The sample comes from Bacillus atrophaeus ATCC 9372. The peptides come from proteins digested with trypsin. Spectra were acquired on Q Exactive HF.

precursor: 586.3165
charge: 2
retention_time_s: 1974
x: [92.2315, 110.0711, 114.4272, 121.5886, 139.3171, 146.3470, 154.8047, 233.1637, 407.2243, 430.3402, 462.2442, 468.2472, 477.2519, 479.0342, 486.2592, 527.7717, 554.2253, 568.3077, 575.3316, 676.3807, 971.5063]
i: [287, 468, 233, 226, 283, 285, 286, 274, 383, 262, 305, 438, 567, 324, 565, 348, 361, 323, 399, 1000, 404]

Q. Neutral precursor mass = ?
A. 1170.618 Da, i.e. (m/z − 1.00728) × 2.

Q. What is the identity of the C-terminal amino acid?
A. R, that is, arginine.

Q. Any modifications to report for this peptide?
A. The answer is no.

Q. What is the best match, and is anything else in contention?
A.
1. VTTGHTIVMGR: confident, 99%

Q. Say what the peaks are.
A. 676.3807 -> y6 | 477.2519 -> y9-H2O 2+ | 486.2592 -> y9 2+ | 110.0711 -> imm H | 971.5063 -> y9 | 575.3316 -> y5 | 407.2243 -> y7 2+ | 527.7717 -> y10-H2O 2+ | 462.2442 -> y4

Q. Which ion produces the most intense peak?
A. The signal at m/z 676.3807 corresponds to y6, namely the last 6 residues (TIVMGR), charge 1+.

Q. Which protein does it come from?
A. Dihydrofolate reductase (BATR1942_08755, A0ABN3ZBY4), residues 34 to 44.

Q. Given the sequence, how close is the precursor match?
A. By calculation the m/z is 586.3162, which means an error of +0.4 ppm.

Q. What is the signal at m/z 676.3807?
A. m/z 676.3807 is identified as y6, representing the last 6 residues (TIVMGR), charge 1+.